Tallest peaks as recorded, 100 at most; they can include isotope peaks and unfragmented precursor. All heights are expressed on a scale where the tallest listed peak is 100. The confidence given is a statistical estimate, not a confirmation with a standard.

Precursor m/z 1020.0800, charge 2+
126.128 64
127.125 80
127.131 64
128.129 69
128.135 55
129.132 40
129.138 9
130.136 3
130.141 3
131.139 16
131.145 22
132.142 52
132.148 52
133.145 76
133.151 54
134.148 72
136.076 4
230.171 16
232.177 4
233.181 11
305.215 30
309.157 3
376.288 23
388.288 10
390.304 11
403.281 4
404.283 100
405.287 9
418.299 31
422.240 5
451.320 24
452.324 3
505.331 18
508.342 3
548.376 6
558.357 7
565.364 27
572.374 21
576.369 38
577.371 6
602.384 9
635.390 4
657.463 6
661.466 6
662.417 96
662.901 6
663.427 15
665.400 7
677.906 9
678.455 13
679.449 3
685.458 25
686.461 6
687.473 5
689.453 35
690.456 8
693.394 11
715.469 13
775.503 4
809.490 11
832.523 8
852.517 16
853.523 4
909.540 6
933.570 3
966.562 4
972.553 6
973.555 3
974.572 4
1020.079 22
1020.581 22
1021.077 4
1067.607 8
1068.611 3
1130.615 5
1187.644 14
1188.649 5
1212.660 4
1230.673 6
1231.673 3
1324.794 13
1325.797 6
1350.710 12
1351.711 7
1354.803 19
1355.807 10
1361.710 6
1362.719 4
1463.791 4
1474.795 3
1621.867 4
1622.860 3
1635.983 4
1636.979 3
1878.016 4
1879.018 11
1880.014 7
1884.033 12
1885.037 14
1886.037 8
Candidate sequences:
1. (tmtpro)-LSAIYGGTYMLNK(tmtpro), 0.99
Mods: a TMTpro tag on the N-terminus and a TMTpro tag on K13
Monoisotopic mass: 2038.1418 Da
Precursor mass error: +1.8 ppm
Measured neutral mass: 2038.145 Da
Peak annotations: 126.128: reporter, 127.125: reporter, 127.131: reporter, 128.129: reporter, 128.135: reporter, 129.132: reporter, 129.138: reporter, 130.136: reporter, 130.141: reporter, 131.139: reporter, 131.145: reporter, 132.142: reporter, 132.148: reporter, 133.145: reporter, 133.151: reporter, 134.148: reporter, 136.076: imm Y, 305.215: whole tag, 390.304: a1, 418.299: b1, 451.320: y1, 452.324: y1 isotope, 505.331: b2, 548.376: a3, 558.357: b3-H2O, 565.364: y2, 576.369: b3, 577.371: b3 isotope, 689.453: b4, 690.456: b4 isotope, 809.490: y4, 852.517: b5, 853.523: b5 isotope, 909.540: b6, 966.562: b7, 972.553: y5, 973.555: y5 isotope, 1020.079: precursor++, 1020.581: precursor++ isotope, 1021.077: precursor++ 2nd isotope, 1067.607: b8, 1068.611: b8 isotope, 1130.615: y7, 1187.644: y8, 1188.649: y8 isotope, 1212.660: b9-H2O, 1230.673: b9, 1231.673: b9 isotope, 1350.710: y9, 1351.711: y9 isotope, 1361.710: b10, 1362.719: b10 isotope, 1463.791: y10, 1474.795: b11, 1621.867: y12, 1622.860: y12 isotope

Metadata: Sample from Homo sapiens. Peptides were produced with trypsin as the protease. Acquisition: HCD on Q Exactive HF.